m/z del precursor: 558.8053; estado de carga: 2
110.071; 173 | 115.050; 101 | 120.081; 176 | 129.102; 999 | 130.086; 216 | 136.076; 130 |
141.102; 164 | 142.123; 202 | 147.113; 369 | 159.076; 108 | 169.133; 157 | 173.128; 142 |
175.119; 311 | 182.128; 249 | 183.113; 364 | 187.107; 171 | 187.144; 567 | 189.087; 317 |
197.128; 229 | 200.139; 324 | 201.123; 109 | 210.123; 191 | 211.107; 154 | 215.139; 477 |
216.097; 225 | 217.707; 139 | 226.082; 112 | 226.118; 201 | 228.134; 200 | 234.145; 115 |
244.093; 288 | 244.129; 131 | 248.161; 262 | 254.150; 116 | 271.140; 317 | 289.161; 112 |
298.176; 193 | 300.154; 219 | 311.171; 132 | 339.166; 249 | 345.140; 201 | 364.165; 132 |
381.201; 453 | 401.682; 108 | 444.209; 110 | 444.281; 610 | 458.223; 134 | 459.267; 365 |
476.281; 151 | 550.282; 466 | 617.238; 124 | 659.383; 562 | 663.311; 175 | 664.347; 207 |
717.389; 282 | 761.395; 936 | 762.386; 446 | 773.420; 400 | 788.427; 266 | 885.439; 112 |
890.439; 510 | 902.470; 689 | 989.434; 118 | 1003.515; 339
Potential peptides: {"ITNEVTGINR": "secure"}
Modifications: none; Elemental formula: C46H81N15O17; Calculated mass: 1115.5935 Da; Mass error: +2.3 ppm; Cleavages seen: 7 of 9; Order taken from the database: V5-T6, G7-I8
Assignments:
m/z 175.119: y1
m/z 289.161: y2
m/z 459.267: y4
m/z 659.383: y6
m/z 788.427: y7
m/z 902.470: y8
m/z 1003.515: y9
m/z 215.139: b2
m/z 458.223: b4
m/z 885.439: y8-NH3
m/z 197.128: b2-H2O
m/z 311.171: b3-H2O
m/z 187.144: a2
m/z 345.140: internal-TNE
m/z 444.209: internal-TNEV

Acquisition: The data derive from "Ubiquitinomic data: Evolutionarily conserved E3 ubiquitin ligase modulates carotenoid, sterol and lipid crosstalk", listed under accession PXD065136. Source organism: Phaffia rhodozyma. Conditions of this sample: strain: CBS 6938; material: cells; time: 12 h culture; extract: K-ε-GG ubiquitin remnant peptide enrichment. Enzyme: trypsin. Fragmentation was carried out by HCD, with Q Exactive HF-X as the instrument.